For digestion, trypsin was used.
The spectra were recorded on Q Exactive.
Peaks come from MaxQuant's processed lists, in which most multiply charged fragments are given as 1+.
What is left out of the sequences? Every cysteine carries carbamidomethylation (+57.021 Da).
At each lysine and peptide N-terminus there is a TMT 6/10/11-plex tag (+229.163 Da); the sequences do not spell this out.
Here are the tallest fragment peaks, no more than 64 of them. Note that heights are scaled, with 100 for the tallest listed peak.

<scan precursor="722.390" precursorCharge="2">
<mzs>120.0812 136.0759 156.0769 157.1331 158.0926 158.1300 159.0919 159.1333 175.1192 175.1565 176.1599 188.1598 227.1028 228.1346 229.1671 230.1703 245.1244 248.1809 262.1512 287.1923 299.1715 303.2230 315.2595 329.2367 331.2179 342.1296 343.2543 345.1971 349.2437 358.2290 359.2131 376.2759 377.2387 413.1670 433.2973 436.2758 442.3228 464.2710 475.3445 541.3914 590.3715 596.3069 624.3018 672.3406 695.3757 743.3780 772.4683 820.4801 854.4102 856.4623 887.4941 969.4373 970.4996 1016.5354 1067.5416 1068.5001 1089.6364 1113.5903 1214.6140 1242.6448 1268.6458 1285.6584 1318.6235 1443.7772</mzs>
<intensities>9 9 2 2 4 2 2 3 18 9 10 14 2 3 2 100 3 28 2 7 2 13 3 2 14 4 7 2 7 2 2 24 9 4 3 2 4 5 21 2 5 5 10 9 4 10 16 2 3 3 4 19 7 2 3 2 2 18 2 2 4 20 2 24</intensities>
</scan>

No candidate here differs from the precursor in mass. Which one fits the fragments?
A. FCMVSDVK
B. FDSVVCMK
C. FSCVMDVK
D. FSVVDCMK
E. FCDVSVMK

C
A count of matched b and y ions gives 8 for A, 4 for B, 11 for C, 5 for D and 4 for E.

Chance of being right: 99%
Ion assignments:
cleaved tag 230.17
p 1443.78
y1 376.28
y2 475.34
b6 969.44
b3 624.30
b1 377.24
imm. F 120.08
a1 349.24
b2 464.27
a3 596.31
y3 590.37
y7 1067.54
b5 854.41
y5 820.48
a2 436.28
b7 1068.50